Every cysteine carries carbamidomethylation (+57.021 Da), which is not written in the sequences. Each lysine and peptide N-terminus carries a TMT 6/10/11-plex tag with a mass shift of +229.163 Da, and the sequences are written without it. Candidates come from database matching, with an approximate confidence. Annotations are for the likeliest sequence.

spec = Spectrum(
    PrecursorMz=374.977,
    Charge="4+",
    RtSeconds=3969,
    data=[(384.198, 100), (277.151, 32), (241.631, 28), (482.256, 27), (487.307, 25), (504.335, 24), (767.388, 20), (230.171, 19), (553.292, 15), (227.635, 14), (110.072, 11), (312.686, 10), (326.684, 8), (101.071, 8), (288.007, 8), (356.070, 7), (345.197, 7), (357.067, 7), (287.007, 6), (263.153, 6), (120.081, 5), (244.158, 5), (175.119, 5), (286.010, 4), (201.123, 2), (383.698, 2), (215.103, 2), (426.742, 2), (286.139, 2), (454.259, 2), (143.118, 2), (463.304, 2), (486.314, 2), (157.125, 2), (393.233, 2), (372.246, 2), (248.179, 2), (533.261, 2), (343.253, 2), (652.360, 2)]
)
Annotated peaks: 504.335 = y2 +QK, 345.197 = b1 +D, 482.256 = b2 +H, 241.631 = b2^2, 553.292 = b3 +A, 277.151 = b3^2, 652.360 = b4 +V, 326.684 = b4^2, 767.388 = b5 +D, 384.198 = b5^2, 487.307 = y2-NH3, 244.158 = y2-NH3^2, 454.259 = a2, 215.103 = int(VD), 286.139 = int(AVD), 101.071 = imm(Q), 110.072 = imm(H), 230.171 = tag ion
First choice: DHAVDLIQK
How sure: 99%
Calculated mass: 1495.8764 Da
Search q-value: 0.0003

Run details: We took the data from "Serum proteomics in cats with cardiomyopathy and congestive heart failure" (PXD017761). Sample species: Felis catus. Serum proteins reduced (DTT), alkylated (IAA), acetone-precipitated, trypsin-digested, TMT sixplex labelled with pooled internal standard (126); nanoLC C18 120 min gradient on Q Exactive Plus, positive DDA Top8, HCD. Sample details: material: serum. Proteolysis: trypsin.